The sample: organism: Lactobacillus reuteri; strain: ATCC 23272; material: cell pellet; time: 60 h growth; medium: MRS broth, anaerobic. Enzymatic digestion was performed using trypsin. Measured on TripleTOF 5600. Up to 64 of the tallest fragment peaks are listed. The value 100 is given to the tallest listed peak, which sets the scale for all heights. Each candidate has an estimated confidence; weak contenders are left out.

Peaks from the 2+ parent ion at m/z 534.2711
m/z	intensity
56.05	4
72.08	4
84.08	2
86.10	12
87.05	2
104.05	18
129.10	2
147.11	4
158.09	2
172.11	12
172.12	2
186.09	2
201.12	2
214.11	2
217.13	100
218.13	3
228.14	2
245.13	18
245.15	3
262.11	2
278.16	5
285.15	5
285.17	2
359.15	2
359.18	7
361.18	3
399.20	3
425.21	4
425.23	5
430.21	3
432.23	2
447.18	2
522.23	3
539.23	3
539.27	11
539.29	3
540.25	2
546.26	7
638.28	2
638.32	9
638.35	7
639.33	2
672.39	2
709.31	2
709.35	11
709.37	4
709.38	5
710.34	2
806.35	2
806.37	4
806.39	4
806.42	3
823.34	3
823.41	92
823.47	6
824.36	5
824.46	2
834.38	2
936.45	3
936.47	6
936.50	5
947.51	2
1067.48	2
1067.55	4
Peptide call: MINAVNFMK, probability 99%
Modifications: none
Elemental formula: C47H78N12O12S2
Theoretical neutral mass: 1066.5304 Da
Precursor error: -2.5 ppm
Intensity explained: 69%
Bond coverage: 8 of 8
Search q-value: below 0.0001
Source protein: Maltose phosphorylase (Lreu_0054, A5VHK6)
Residues: 81-89
Taxon: Limosilactobacillus reuteri
Stretches of unproven order: none
Fragment ions: 72.08: imm(V) | 84.08: imm(K-NH3) | 86.10: imm(L/I) | 87.05: imm(N) | 104.05: imm(M) | 129.10: y1-H2O | 147.11: y1 | 186.09: int. NA | 217.13: a2 | 228.14: int. IN | 245.13: b2 | 278.16: y2 | 359.18: b3 | 399.20: int. NAVN | 425.23: y3 | 430.21: b4 | 432.23: int. AVNF | 522.23: y4-NH3 | 539.27: y4 | 638.35: y5 | 709.37: y6 | 806.39: y7-NH3 | 823.41: y7 | 936.50: y8 | 1067.55: p